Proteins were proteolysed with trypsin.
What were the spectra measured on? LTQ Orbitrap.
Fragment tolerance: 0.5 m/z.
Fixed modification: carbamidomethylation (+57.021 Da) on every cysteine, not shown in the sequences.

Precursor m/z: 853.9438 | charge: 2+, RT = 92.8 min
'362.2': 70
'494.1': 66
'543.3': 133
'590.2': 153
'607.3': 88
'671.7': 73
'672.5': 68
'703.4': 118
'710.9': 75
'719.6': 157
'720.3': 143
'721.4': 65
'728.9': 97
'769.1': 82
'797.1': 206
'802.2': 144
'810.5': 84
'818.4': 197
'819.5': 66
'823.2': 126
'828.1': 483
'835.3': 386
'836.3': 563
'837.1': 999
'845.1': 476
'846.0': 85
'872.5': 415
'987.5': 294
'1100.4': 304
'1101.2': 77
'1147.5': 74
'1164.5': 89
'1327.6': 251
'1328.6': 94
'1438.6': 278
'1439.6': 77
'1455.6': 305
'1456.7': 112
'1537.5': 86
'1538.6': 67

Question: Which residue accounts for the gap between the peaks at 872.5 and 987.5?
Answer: It works out to 115.0, which fits aspartate (D) (residue mass 115.0).

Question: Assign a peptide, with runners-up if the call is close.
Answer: NHQNLLDSLEQYVK(+6) 99%

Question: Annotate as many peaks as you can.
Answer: y4 = 543.3; y7 = 872.5; y8 = 987.5; y9 = 1100.4; y11 = 1327.6; y13++ = 797.1; b4 = 494.1; b5 = 607.3; b7 = 835.3; b10 = 1164.5; b3-H2O = 362.2; b5-NH3 = 590.2; b6-NH3 = 703.4; b7-NH3 = 818.4; b10-NH3 = 1147.5; b13-NH3 = 1537.5; b12-NH3 or y12-NH3 = 1438.6; y12 or b12 = 1455.6; precursor-H2O++ = 845.1; b7-NH3 isotope = 819.5; y9 isotope = 1101.2; y11 isotope = 1328.6; b13-NH3 isotope = 1538.6

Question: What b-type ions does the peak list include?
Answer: b4, b5, b7 and b10.

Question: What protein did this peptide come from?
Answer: Ubiquitin carboxyl-terminal hydrolase 9X (Usp9x, P70398), residues 1746 to 1759; the same sequence is also encoded elsewhere (other genes: 1).

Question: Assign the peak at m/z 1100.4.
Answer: For m/z 1100.4, the assignment is y9: the last 9 residues (LDSLEQYVK), charge 1+.